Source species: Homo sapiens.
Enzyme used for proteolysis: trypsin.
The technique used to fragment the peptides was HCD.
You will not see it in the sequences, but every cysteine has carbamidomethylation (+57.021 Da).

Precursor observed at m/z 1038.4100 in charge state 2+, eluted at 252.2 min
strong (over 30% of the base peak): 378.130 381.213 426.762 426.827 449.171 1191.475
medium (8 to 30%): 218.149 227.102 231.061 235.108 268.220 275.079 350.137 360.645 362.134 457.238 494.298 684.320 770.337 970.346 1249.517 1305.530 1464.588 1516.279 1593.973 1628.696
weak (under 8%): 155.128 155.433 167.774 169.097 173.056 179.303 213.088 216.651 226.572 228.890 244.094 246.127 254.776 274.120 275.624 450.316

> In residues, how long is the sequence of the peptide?
16 residues in total.

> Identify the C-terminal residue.
Lysine, written K.

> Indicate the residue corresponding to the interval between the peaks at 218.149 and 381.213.
Subtraction gives 163.064, which matches the residue mass of tyrosine (Y) (163.063).

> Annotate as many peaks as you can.
| m/z | ion |
|---|---|
| 218.149 | y(2)+ |
| 381.213 | y(3)+ |
| 494.298 | y(4)+ |
| 1191.475 | y(9)+ |
| 1464.588 | y(11)+ |
| 231.061 | b(2)+ |
| 378.130 | b(3)+ |
| 449.171 | b(4)+ |
| 350.137 | a(3)+ |
| 235.108 | internal-AY |
| 246.127 | internal-CL-CO |
| 274.120 | internal-CL |

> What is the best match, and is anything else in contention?
DDFAYCLN[Deamidated]CFCDLYAK
Assignment confidence: 0.99

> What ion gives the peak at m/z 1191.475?
Assignment for m/z 1191.475: y(9)+, i.e. the last 9 residues (NCFCDLYAK), charge 1+.

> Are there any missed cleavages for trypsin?
No missed sites.